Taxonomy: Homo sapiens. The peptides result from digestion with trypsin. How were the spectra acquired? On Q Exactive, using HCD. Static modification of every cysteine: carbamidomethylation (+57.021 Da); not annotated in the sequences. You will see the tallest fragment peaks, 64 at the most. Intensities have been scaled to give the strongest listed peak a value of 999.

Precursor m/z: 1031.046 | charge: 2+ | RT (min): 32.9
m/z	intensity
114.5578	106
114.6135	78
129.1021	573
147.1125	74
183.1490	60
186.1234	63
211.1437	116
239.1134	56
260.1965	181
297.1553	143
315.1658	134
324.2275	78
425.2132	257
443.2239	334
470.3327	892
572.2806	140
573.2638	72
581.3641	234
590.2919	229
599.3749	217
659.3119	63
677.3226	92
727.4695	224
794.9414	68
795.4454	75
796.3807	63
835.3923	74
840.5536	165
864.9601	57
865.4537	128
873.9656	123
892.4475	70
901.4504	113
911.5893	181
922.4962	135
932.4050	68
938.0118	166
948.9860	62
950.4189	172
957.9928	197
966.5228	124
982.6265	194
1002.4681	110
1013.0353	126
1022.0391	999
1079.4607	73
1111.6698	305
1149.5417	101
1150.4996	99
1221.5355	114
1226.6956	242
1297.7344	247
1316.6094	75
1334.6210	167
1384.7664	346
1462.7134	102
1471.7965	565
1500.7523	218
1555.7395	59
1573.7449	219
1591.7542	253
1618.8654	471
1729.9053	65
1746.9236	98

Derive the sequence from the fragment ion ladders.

For the precursor at m/z 1031.046 in charge state 2+, the neutral mass is 2060.077 Da.

y series, C-terminal residue first, counted from water plus a proton (19.018):
y1 147.1125: +128.0947 = K
y2 260.1965: +113.0840 = L/I
y4 470.3327: +210.1362 = a gap that fits L/I + P (order open)
y5 599.3749: +129.0422 = E
y6 727.4695: +128.0946 = K
y7 840.5536: +113.0841 = L/I
y8 911.5893: +71.0357 = A
y9 982.6265: +71.0372 = A
y10 1111.6698: +129.0433 = E
y11 1226.6956: +115.0258 = D
y12 1297.7344: +71.0388 = A
y13 1384.7664: +87.0320 = S
y14 1471.7965: +87.0301 = S
y15 1618.8654: +147.0689 = F
y16 1746.9236: +128.0582 = Q
From the final y ion to the whole peptide (MH+): 314.16 = a gap that fits K + W (order open)

Start at 1.007 (a proton) and follow the b series from the N-terminus:
b(n) 315.1658: +314.1585 = a gap that fits K + W (order open)
b(n) 443.2239: +128.0581 = Q
b(n) 590.2919: +147.0680 = F
b(n) 677.3226: +87.0307 = S
b(n) 835.3923: +158.0697 = a gap that fits A + S, or G + T (order open)
b(n) 950.4189: +115.0266 = D
b(n) 1079.4607: +129.0418 = E
b(n) 1150.4996: +71.0389 = A
b(n) 1221.5355: +71.0359 = A
b(n) 1334.6210: +113.0855 = L/I
b(n) 1462.7134: +128.0924 = K
b(n) 1591.7542: +129.0408 = E

Partial sequence: [314.1585]QFSSADEAALKE[210.1362]LK. Leu and Ile weigh the same, so both are written L.

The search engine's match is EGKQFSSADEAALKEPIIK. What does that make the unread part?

314.1585: EGK, 314.159 by calculation
210.1362: PI, 210.137 by calculation
Whole peptide: calculated 2060.079 Da, measured 2060.077.

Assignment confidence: confident
Peak labels:
y1-H2O: 129.1021
y1: 147.1125
internal PI-CO: 183.1490
internal GK: 186.1234
internal PI: 211.1437
y2: 260.1965
b3-H2O: 297.1553
b3: 315.1658
internal PII: 324.2275
b4-H2O: 425.2132
b4: 443.2239
y4: 470.3327
b5-H2O: 572.2806
b5-NH3: 573.2638
y5-H2O: 581.3641
b5: 590.2919
y5: 599.3749
b6-H2O: 659.3119
b6: 677.3226
y6: 727.4695
b15++: 796.3807
b8: 835.3923
y7: 840.5536
y16-H2O++: 864.9601
y16-NH3++: 865.4537
y16++: 873.9656
b17-H2O++: 892.4475
b17++: 901.4504
y8: 911.5893
b9-H2O: 932.4050
y17++: 938.0118
b18-H2O++: 948.9860
b9: 950.4189
b18++: 957.9928
y18++: 966.5228
y9: 982.6265
p-H2O++: 1022.0391
b10: 1079.4607
y10: 1111.6698
b11: 1150.4996
b12: 1221.5355
y11: 1226.6956
y12: 1297.7344
b13-H2O: 1316.6094
b13: 1334.6210
y13: 1384.7664
b14: 1462.7134
y14: 1471.7965
b15-H2O: 1573.7449
b15: 1591.7542
y15: 1618.8654
y16-NH3: 1729.9053
y16: 1746.9236